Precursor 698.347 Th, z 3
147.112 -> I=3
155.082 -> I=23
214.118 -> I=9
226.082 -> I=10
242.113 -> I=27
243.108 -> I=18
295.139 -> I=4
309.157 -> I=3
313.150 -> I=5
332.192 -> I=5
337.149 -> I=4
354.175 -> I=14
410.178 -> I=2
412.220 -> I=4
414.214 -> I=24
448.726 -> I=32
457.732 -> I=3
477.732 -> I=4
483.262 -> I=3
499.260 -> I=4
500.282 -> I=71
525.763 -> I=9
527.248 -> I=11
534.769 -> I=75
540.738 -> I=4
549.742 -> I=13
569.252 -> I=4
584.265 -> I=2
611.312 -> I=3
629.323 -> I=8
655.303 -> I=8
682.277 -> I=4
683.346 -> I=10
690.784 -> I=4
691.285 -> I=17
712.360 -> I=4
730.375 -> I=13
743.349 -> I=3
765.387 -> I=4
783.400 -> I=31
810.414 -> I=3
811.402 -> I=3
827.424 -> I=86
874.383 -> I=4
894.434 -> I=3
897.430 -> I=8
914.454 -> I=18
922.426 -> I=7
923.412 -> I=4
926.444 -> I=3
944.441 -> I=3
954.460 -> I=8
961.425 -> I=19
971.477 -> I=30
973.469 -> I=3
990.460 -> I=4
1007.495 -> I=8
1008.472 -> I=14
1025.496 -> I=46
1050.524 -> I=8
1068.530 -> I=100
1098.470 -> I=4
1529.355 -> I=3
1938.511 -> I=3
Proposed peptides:
- NQKPSQVN[Deamidated]GAPGSPTEPAGQK, 0.90
- NQKPSQ[Deamidated]VNGAPGSPTEPAGQK, 0.10
Explained intensity: 80%
Source protein: Myb-binding protein 1A (MYBBP1A, Q9BQG0)
Position in protein: 1255-1275
Stretches of unproven order: N1-Q2, K3-Q6, V7-G9, P17-A18, G19-Q20
Annotation (first sequence): {"y11+": 1068.530, "y8+": 827.424, "y11++": 534.769, "y5+": 500.282, "b10+": 1025.496, "y9-H2O++": 448.726, "y10+": 971.477, "internal-PGS": 242.113, "y8++": 414.214, "internal-PG": 155.082, "b2+": 243.108, "y9+": 914.454, "b10-NH3+": 1008.472, "b3-NH3+": 354.175, "y7+": 730.375, "internal-PSQVN[Deamidated]": 527.248, "b6+": 683.346, "b2-NH3+": 226.082, "y11-H2O++": 525.763, "y6+": 629.323, "y11-H2O+": 1050.524, "b9+": 954.460, "b10-H2O+": 1007.495, "y3+": 332.192, "internal-PSQ": 313.150, "internal-PGSPTE": 569.252, "b9++": 477.732, "y7-H2O+": 712.360, "internal-PSQ-H2O": 295.139, "internal-PSQV": 412.220, "b7-NH3+": 765.387, "y6-H2O+": 611.312, "y9++": 457.732, "y1+": 147.112, "internal-PSQVN[Deamidated]G": 584.265}

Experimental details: Sample source (organism): Homo sapiens. Sample conditions: method: label-free. Protein digestion was performed with trypsin. Fragment ions were generated by HCD.